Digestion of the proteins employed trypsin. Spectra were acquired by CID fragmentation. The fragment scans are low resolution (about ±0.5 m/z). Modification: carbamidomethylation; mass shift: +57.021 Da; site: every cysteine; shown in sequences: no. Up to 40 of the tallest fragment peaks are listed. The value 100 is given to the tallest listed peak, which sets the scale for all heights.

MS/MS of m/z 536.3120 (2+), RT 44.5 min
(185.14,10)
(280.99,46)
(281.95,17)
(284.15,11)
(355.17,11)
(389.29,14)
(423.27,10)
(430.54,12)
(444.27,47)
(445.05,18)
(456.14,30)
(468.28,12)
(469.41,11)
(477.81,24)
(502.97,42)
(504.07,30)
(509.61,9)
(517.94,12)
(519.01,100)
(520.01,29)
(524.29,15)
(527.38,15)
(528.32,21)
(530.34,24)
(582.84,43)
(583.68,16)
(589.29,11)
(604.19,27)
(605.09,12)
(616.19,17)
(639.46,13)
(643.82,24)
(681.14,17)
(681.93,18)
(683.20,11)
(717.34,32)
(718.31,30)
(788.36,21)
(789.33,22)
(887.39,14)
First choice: LAVAINDLSR
Est. probability: 99%
Could also be: n/a
Theoretical neutral mass: 1070.6084 Da
Error: +1.0 ppm
Share of listed intensity explained: 24%
Backbone bonds with an ion: 4 of 9
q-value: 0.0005
Precursor neutral mass: 1070.609 Da
Residues whose order the peaks leave open: L1-A2, N6-R10
Fragment annotation: y5 (604.19), y6 (717.34), y7 (788.36), y8 (887.39), y8^2+ (444.27), b2 (185.14), b3 (284.15), b4 (355.17), b5 (468.28), parent-H2O^2+ (527.38), y5 isotope (605.09)